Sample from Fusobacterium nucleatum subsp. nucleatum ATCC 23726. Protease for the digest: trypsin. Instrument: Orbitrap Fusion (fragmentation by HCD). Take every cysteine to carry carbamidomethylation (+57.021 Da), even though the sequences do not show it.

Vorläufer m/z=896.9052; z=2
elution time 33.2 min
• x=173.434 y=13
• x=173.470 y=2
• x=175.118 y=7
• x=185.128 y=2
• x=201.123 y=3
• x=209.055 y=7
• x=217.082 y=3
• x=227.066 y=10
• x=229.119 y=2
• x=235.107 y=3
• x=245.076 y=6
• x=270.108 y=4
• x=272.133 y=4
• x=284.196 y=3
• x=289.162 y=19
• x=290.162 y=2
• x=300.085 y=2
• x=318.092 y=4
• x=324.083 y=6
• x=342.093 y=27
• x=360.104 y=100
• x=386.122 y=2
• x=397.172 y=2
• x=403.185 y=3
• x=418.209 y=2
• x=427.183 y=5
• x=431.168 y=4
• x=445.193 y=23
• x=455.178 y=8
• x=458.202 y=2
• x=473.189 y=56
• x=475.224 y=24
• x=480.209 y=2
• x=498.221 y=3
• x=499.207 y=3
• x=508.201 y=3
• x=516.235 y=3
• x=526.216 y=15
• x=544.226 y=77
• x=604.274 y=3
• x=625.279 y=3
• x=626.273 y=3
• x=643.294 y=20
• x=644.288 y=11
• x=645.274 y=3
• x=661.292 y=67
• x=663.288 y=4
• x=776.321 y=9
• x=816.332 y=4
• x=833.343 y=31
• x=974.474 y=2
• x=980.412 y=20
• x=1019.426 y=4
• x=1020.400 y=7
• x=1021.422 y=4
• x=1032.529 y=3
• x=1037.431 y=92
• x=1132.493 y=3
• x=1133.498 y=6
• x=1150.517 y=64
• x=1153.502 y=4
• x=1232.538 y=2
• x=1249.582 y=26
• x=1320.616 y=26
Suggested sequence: [+42.0106]-DSDIAVLGFGDGEGENR [80%]; alternatively something unlisted [20%]
Observed mass: 1791.796 Da
Labelled peaks:
• x=173.434 y=13 label=unknown
• x=173.470 y=2 label=unknown
• x=175.118 y=7 label=y(1)
• x=185.128 y=2 label=int. IA
• x=201.123 y=3 label=int. DI-CO
• x=209.055 y=7 label=unknown
• x=217.082 y=3 label=a(2)
• x=227.066 y=10 label=b(2)-H2O
• x=229.119 y=2 label=int. DI
• x=235.107 y=3 label=unknown
• x=245.076 y=6 label=b(2)
• x=270.108 y=4 label=unknown
• x=272.133 y=4 label=y(2)-NH3
• x=284.196 y=3 label=int. IAV
• x=289.162 y=19 label=y(2)
• x=290.162 y=2 label=unknown
• x=300.085 y=2 label=unknown
• x=318.092 y=4 label=unknown
• x=324.083 y=6 label=unknown
• x=342.093 y=27 label=b(3)-H2O
• x=360.104 y=100 label=b(3)
• x=386.122 y=2 label=unknown
• x=397.172 y=2 label=unknown
• x=403.185 y=3 label=unknown
• x=418.209 y=2 label=y(3)
• x=427.183 y=5 label=unknown
• x=431.168 y=4 label=unknown
• x=445.193 y=23 label=a(4)
• x=455.178 y=8 label=b(4)-H2O
• x=458.202 y=2 label=y(4)-NH3
• x=473.189 y=56 label=b(4)
• x=475.224 y=24 label=y(4)
• x=480.209 y=2 label=unknown
• x=498.221 y=3 label=unknown
• x=499.207 y=3 label=unknown
• x=508.201 y=3 label=unknown
• x=516.235 y=3 label=unknown
• x=526.216 y=15 label=b(5)-H2O
• x=544.226 y=77 label=b(5)
• x=604.274 y=3 label=y(5)
• x=625.279 y=3 label=b(6)-H2O
• x=626.273 y=3 label=unknown
• x=643.294 y=20 label=b(6)
• x=644.288 y=11 label=unknown
• x=645.274 y=3 label=unknown
• x=661.292 y=67 label=y(6)
• x=663.288 y=4 label=unknown
• x=776.321 y=9 label=y(7)
• x=816.332 y=4 label=unknown
• x=833.343 y=31 label=y(8)
• x=974.474 y=2 label=unknown
• x=980.412 y=20 label=y(9)
• x=1019.426 y=4 label=y(10)-H2O
• x=1020.400 y=7 label=y(10)-NH3
• x=1021.422 y=4 label=unknown
• x=1032.529 y=3 label=unknown
• x=1037.431 y=92 label=y(10)
• x=1132.493 y=3 label=unknown
• x=1133.498 y=6 label=y(11)-NH3
• x=1150.517 y=64 label=y(11)
• x=1153.502 y=4 label=unknown
• x=1232.538 y=2 label=y(12)-NH3
• x=1249.582 y=26 label=y(12)
• x=1320.616 y=26 label=y(13)